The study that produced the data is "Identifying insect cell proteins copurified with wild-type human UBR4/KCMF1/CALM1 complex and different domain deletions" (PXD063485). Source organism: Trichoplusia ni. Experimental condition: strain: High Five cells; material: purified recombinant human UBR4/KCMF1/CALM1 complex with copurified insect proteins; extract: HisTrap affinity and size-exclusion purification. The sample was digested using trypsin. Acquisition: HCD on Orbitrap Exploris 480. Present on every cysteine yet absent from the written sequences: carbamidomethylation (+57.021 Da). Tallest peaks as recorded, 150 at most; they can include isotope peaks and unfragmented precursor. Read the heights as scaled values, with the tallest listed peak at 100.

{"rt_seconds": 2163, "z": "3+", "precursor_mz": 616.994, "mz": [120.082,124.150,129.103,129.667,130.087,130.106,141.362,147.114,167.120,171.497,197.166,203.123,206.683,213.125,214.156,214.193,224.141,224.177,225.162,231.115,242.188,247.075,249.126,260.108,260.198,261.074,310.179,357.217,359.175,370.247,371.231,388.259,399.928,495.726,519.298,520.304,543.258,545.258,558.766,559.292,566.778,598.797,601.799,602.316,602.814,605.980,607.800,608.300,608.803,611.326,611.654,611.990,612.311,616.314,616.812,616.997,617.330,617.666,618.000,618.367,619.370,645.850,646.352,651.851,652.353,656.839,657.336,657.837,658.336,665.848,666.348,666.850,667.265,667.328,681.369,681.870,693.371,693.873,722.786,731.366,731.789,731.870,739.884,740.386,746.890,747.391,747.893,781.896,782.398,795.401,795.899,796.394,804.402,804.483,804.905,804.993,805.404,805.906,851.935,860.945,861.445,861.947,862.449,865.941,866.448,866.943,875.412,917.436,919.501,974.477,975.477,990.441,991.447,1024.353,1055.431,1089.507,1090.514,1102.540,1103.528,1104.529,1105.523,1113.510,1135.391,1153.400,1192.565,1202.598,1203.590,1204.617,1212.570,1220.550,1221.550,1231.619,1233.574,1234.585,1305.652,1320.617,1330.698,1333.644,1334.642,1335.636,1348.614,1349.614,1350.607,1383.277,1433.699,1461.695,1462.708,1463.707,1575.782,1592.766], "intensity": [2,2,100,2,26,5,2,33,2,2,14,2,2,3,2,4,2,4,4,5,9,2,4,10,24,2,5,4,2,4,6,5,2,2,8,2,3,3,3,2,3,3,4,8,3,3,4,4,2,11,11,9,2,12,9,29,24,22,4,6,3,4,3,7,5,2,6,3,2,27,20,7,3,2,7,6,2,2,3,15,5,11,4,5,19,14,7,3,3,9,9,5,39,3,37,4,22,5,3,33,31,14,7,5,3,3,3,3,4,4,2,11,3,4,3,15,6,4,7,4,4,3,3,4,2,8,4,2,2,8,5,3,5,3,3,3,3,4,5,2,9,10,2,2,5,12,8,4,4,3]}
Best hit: KLDMATNRDSVVMQIK - confident
Calculated mass: 1847.9597 Da; Explained intensity: 65%; Cleavages seen: 12 of 15; Species: Trichoplusia ni
Peaks accounted for: y1 at 147.114; y2 at 260.198; y3 at 388.259; y4 at 519.298; y8 at 919.501; y11++ at 645.850; y12++ at 681.369; y13++ at 746.890; y14++ at 804.402; y15++ at 860.945; b2 at 242.188; b3 at 357.217; b5 at 559.292; b10++ at 566.778; b11 at 1231.619; b12 at 1330.698; b12++ at 665.848; b13++ at 731.366; b14++ at 795.401; b15++ at 851.935; y1-H2O at 129.103; y1-NH3 at 130.087; y3-H2O at 370.247; y3-NH3 at 371.231; b2-H2O at 224.177; b2-NH3 at 225.162; b11-NH3++ at 607.800; b12-H2O++ at 656.839; b12-NH3++ at 657.336; a2 at 214.193; p-NH3+++ at 611.326; p+++ at 616.997; VM-CO internal at 203.123; VM internal at 231.115; DM internal at 247.075; MQ internal at 260.108; VMQ internal at 359.175; y1-H2O isotope at 130.106; y4 isotope at 520.304; b11-NH3++ isotope at 608.300; b11-NH3++ 2nd isotope at 608.803; p+++ isotope at 617.330; p+++ 2nd isotope at 617.666; p+++ 3rd isotope at 618.000; y11++ isotope at 646.352; b12-NH3++ isotope at 657.837; b12-NH3++ 2nd isotope at 658.336; b12++ isotope at 666.348; b12++ 2nd isotope at 666.850; y12++ isotope at 681.870; b13++ isotope at 731.870; y13++ isotope at 747.391; y13++ 2nd isotope at 747.893; b14++ isotope at 795.899; b14++ 2nd isotope at 796.394; y14++ isotope at 804.905; y14++ 2nd isotope at 805.404; y14++ 3rd isotope at 805.906; y15++ isotope at 861.445; y15++ 2nd isotope at 861.947; y15++ 3rd isotope at 862.449